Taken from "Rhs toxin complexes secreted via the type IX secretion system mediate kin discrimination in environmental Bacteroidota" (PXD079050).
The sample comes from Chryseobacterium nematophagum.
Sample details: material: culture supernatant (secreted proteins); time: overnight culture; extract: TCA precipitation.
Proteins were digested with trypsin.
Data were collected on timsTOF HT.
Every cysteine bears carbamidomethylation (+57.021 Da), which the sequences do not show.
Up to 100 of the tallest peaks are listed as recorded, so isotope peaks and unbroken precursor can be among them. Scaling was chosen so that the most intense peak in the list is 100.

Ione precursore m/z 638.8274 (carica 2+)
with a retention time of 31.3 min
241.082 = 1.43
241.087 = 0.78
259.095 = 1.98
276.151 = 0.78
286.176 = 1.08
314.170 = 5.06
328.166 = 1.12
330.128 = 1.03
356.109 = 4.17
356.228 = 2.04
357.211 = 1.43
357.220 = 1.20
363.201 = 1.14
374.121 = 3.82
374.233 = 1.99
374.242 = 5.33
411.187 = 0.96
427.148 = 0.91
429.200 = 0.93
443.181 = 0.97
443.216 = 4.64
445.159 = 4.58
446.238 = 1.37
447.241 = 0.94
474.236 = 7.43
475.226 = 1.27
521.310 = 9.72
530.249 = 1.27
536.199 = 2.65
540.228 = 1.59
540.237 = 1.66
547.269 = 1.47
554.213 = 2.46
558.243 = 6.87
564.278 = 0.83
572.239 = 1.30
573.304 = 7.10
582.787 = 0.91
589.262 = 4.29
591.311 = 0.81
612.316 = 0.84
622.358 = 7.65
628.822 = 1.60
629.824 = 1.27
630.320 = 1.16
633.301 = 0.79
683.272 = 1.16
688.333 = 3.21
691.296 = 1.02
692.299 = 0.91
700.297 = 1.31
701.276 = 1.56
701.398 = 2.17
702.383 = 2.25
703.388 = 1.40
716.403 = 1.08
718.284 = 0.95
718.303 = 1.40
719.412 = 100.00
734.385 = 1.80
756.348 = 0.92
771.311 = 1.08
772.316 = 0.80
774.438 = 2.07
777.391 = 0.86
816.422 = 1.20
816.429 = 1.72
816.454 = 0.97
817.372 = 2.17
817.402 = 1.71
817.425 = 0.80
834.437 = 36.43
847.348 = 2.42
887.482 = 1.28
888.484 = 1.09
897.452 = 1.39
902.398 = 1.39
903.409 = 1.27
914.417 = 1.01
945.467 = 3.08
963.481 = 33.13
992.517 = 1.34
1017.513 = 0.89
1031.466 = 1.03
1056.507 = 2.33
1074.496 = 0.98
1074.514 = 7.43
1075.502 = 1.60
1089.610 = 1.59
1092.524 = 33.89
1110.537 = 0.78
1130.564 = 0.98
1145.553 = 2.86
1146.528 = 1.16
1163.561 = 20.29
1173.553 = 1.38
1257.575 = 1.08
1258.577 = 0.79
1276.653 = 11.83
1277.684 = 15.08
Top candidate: LAEEDPTFQVK
Match probability: 99%
Alternatives: n/a
Molecular formula: C57H89N13O20
Monoisotopic mass: 1275.6347 Da
Share of listed intensity explained: 77%
Cleavages seen: 9 of 10
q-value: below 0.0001
Organism: Chryseobacterium nematophagum
Order taken from the database: V10-K11
Peaks accounted for: 241.08 internal EE-H2O | 259.10 internal EE | 286.18 a3 | 314.17 b3 | 330.13 internal AEE | 356.11 internal EED-H2O | 356.23 y3-H2O | 357.21 y3-NH3 | 374.12 internal EED | 374.24 y3 | 443.18 internal EDPT | 443.22 b4 | 445.16 internal AEED | 474.24 internal PTFQ | 521.31 y4 | 530.25 a5 | 540.23 b5-H2O | 558.24 b5 | 573.30 internal PTFQV | 622.36 y5 | 701.40 y6-H2O | 702.38 y6-NH3 | 703.39 y6-NH3 iso1 | 719.41 y6 | 756.35 b7 | 816.42 y7-H2O | 834.44 y7 | 945.47 y8-H2O | 963.48 y8 | 1031.47 b9 | 1074.51 y9-H2O | 1075.50 y9-NH3 | 1092.52 y9 | 1145.55 y10-H2O | 1146.53 y10-NH3 | 1163.56 y10 | 1276.65 parent